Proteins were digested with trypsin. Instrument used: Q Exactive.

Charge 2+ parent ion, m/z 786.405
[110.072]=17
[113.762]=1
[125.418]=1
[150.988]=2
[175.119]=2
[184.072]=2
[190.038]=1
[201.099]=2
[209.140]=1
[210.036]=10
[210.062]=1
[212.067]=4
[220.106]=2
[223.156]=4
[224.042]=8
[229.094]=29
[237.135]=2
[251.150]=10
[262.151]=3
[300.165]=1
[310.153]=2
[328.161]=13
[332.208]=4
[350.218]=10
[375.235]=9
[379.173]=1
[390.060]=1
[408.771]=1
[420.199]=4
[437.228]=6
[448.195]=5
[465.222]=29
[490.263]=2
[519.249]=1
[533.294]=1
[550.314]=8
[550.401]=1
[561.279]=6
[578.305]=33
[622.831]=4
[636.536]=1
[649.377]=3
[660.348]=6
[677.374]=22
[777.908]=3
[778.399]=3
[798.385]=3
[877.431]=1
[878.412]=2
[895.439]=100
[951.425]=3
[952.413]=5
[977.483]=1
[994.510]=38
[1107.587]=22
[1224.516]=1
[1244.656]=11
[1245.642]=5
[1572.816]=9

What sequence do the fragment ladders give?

The precursor m/z of 786.405 at charge 2+ translates to a neutral mass of 1570.795 Da.

Series: y; read from: C-terminus; start: water plus a proton (19.018):
y1 175.119: +156.101 = R
y2 262.151: +87.032 = S
y3 375.235: +113.084 = L/I
y4 490.263: +115.028 = D
y? 798.385: +308.122 = an unread stretch
y? 895.439: +97.054 = P
y? 994.510: +99.071 = V
y? 1107.587: +113.077 = L/I
y? 1244.656: +137.069 = H
Difference between MH+ and the last y ion: 327.15 = an unread stretch

From a start of one proton (1.007), the b ions read from the N-terminal end:
b2 229.094: +228.087 = a gap that fits M + P, or N + N (order open)
b3 328.161: +99.067 = V
b4 465.222: +137.061 = H
b5 578.305: +113.083 = L/I
b6 677.374: +99.069 = V

Partial sequence: <gap 228.087>VHLVP<gap 308.122>DLSR. Read L as L or I.

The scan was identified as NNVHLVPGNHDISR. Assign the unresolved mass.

NN weighs 228.086, for the gap of 228.087.
GNH weighs 308.123, for the gap of 308.122.
The peptide's calculated mass is 1570.796 Da.

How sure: firm
Labelled peaks:
175.119  y1+
262.151  y2+
375.235  y3+
490.263  y4+
798.385  y7+
895.439  y8+
994.510  y9+
1107.587  y10+
1244.656  y11+
622.831  y11++
229.094  b2+
328.161  b3+
465.222  b4+
578.305  b5+
677.374  b6+
877.431  y8-H2O+
878.412  y8-NH3+
977.483  y9-NH3+
212.067  b2-NH3+
310.153  b3-H2O+
448.195  b4-NH3+
561.279  b5-NH3+
660.348  b6-NH3+
201.099  a2+
300.165  a3+
437.228  a4+
550.314  a5+
649.377  a6+
209.140  VH-CO internal
223.156  HL-CO internal
237.135  VH internal
251.150  HL internal
350.218  VHL internal
110.072  imm H